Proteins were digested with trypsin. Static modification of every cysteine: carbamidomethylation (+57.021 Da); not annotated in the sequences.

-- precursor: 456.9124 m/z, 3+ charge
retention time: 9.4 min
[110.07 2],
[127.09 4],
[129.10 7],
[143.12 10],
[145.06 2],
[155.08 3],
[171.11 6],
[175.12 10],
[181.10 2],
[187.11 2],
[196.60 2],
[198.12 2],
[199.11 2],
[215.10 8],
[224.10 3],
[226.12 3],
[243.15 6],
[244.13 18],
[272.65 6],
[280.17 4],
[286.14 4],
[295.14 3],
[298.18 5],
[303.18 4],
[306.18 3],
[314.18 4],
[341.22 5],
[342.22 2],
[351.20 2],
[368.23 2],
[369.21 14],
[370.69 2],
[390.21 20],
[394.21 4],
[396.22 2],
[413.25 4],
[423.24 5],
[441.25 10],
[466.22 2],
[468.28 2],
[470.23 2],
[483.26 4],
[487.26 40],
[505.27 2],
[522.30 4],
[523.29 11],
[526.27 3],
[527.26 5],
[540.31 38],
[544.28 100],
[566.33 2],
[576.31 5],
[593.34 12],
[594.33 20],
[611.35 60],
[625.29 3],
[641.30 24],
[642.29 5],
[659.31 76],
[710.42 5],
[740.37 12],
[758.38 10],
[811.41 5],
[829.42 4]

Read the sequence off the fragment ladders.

The precursor ion at m/z 456.9124 carries charge 3+, so its neutral mass is 1367.715 Da.

y ions read from the C-terminal end; the starting point is water plus a proton (19.018):
y1 175.12: +156.10 = R
y2 303.18: +128.06 = Q
y3 390.21: +87.03 = S
y4 487.26: +97.05 = P
y5 544.28: +57.02 = G
y6 659.31: +115.03 = D
y7 758.38: +99.07 = V
y8 829.42: +71.04 = A
Spacing between the final y ion and MH+: 539.30 = a gap (residues unknown)

b ions in order from the N-terminus, measured from a proton (1.007):
b2 243.15: +242.14 = a gap that could be E + L/I, or K + N
b4 441.25: +198.10 = a gap that could be P + T
b5 540.31: +99.06 = V
b6 611.35: +71.04 = A
b7 710.42: +99.07 = V

Putting the steps together: [242.14][198.10]VAVDGPSQR. This is not a full sequence.

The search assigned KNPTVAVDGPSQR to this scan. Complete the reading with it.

The gap of 242.14 is KN, calculated 242.138.
The gap of 198.10 is PT, calculated 198.100.
Its calculated mass is 1367.716 Da, and the precursor gives 1367.715.

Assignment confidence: 99%
Annotated peaks:
* 544.28 = y5
* 659.31 = y6
* 611.35 = b6
* 487.26 = y4
* 540.31 = b5
* 641.30 = y6-H2O
* 594.33 = b6-NH3
* 390.21 = y3
* 244.13 = y4 2+
* 369.21 = int(PTVA)
* 593.34 = b6-H2O
* 740.37 = y7-H2O
* 523.29 = b5-NH3
* 441.25 = b4
* 143.12 = int(VA-CO)
* 175.12 = y1
* 758.38 = y7
* 215.10 = int(VD)
* 171.11 = int(VA)
* 243.15 = b2
* 272.65 = y5 2+
* 811.41 = y8-H2O
* 527.26 = y5-NH3
* 298.18 = int(PTV)
* 423.24 = b4-H2O
* 710.42 = b7
* 286.14 = int(AVD)
* 280.17 = int(PTV-H2O)
* 303.18 = y2
* 522.30 = b5-H2O
* 127.09 = int(GP-CO)
* 829.42 = y8
* 413.25 = a4
* 226.12 = b2-NH3
* 306.18 = b6 2+
* 155.08 = int(GP)
* 526.27 = y5-H2O
* 181.10 = int(PT-H2O)
* 470.23 = y4-NH3
* 187.11 = int(VD-CO)
* 468.28 = int(PTVAV)
* 370.69 = y7-H2O 2+
* 199.11 = int(PT)